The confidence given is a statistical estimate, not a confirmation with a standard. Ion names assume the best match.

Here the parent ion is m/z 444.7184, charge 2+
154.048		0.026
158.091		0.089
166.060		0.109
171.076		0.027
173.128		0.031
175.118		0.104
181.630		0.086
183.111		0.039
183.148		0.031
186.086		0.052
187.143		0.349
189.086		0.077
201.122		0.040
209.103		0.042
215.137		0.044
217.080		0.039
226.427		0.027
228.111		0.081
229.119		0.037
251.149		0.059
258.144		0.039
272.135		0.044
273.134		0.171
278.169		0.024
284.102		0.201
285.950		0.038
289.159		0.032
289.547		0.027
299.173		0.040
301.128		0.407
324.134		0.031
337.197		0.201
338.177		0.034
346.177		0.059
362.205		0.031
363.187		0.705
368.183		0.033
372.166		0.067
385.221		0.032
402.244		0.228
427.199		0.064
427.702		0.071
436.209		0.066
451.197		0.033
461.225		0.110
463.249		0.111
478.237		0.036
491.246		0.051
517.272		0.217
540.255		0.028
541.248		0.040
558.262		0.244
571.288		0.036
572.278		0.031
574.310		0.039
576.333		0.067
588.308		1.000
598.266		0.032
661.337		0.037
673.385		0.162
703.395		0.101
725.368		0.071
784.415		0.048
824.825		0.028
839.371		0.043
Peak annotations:
  175.118 y1
  289.159 y2
  402.244 y3
  517.272 y4
  588.308 y5
  725.368 y6
  363.187 y6 2+
  301.128 b2
  372.166 b3
  158.091 y1-NH3
  272.135 y2-NH3
  385.221 y3-NH3
  571.288 y5-NH3
  273.134 a2
  436.209 precursor-NH3 2+
  201.122 int DL-CO
  209.103 int HA
  229.119 int DL
Assignment: YHADLNR [confident, 99%]
PTMs: none; Bonds covered: 6 of 6; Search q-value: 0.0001; Protein match: Uncharacterized mitochondrial membrane protein FMP10 (FMP10, P40098); Position in protein: 73-79; Organism: Saccharomyces cerevisiae; Observed mass: 887.422 Da; Residues the ladder does not order: none

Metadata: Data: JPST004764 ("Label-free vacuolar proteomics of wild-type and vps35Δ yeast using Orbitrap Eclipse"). Taxonomy: Saccharomyces cerevisiae. Conditions of this sample: strain: BY4741; material: isolated vacuoles; genotype: vps35 deletion; time: stationary phase. Proteolytic enzyme: trypsin. How were the spectra acquired? On Orbitrap Eclipse, using HCD.